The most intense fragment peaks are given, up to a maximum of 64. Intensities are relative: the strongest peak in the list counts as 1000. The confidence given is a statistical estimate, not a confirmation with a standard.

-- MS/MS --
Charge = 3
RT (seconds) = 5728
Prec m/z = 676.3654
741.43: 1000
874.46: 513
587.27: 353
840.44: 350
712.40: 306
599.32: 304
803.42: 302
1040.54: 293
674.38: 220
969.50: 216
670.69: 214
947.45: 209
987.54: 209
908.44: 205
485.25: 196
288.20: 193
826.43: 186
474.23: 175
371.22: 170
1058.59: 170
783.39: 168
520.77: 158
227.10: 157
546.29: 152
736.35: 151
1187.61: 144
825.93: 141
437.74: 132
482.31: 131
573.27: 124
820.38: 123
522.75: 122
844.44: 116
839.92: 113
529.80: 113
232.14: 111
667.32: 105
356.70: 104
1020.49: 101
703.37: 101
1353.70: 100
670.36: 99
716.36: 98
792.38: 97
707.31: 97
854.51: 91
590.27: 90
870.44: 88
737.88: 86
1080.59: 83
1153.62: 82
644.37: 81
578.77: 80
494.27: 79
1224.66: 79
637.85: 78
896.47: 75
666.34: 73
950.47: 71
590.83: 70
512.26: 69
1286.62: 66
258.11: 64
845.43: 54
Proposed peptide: RALEELQEALAEKEELR, very high
PTMs: none | Elemental formula: C86H147N25O31 | Intensity explained: 45% | Backbone bonds with an ion: 10 of 16 | Protein's organism: Homo sapiens | Stretches of unproven order: R1-E5, L16-R17
Identified fragments: 288.20 y2; 546.29 y4; 674.38 y5; 803.42 y6; 874.46 y7; 437.74 y7++; 987.54 y8; 494.27 y8++; 1058.59 y9; 529.80 y9++; 1187.61 y10; 599.32 b5; 712.40 b6; 356.70 b6++; 969.50 b8; 485.25 b8++; 1040.54 b9; 520.77 b9++; 1153.62 b10; 1224.66 b11; 1353.70 b12; 870.44 b15++; 512.26 b9-NH3++; 670.36 p-H2O+++; 670.69 p-NH3+++; 258.11 internal QE

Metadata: Sample organism: Homo sapiens. Experimental condition: run type: fraction series; material: cell lysate tryptic digest; method: 2D SCX-RP UHPLC-MS/MS, long gradients; fraction: SCX 500 mM salt step. Enzyme: trypsin. Fragmentation | HCD.